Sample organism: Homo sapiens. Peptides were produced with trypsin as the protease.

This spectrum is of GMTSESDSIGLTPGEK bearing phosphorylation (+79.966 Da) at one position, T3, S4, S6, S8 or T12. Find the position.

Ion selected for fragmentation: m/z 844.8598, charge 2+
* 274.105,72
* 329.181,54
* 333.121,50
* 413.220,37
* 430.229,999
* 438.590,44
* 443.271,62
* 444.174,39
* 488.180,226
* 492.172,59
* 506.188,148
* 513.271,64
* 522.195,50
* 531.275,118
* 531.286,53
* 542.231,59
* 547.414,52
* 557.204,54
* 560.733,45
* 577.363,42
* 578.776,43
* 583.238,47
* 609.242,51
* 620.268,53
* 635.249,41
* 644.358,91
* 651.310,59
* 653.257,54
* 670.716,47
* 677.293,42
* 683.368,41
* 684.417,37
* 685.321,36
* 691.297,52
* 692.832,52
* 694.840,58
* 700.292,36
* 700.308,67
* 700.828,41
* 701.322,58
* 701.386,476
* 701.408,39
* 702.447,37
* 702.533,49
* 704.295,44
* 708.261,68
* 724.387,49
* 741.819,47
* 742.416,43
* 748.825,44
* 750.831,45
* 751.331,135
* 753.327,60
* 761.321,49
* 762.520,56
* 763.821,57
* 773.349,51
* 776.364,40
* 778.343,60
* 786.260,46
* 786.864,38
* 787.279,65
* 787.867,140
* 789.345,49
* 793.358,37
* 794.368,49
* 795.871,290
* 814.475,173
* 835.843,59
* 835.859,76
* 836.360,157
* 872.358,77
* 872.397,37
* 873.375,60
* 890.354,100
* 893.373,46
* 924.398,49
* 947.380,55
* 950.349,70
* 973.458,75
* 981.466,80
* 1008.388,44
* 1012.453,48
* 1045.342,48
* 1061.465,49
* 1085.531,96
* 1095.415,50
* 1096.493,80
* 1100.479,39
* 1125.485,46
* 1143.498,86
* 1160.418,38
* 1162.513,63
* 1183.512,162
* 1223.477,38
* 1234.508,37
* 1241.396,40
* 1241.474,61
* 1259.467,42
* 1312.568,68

Assigned site S8: GMTSESDS[Phospho]IGLTPGEK. b7 at 708.261, y9 at 981.466 and y10 at 1096.493 can be explained by S8 but not by S6. Modification at S8 explains b5 at 506.188, y10 at 1096.493 and y11 at 1183.512; modification at S4 does not. The fragment evidence, y5 at 531.275, y7 at 701.386 and y8 at 814.475, agrees with S8 but not with T12.

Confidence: confident, 99%
Interpreted peaks:
mz,ion
430.229,y4
701.386,y7
795.871,precursor-98^2
488.180,b5-18
814.475,y8
1183.512,y11
836.360,precursor-17^2
506.188,b5
531.275,y5
890.354,b9-98
1085.531,y11-98
644.358,y6
1096.493,y10
981.466,y9
835.859,precursor-18^2
1312.568,y12
708.261,b7
700.308,y13^2
513.271,y5-18
1241.474,b12-18
651.310,y13-98^2
947.380,b10-98
691.297,y13-18^2
1045.342,b10
741.819,y14-18^2
750.831,y14^2
1259.467,b12
683.368,y7-18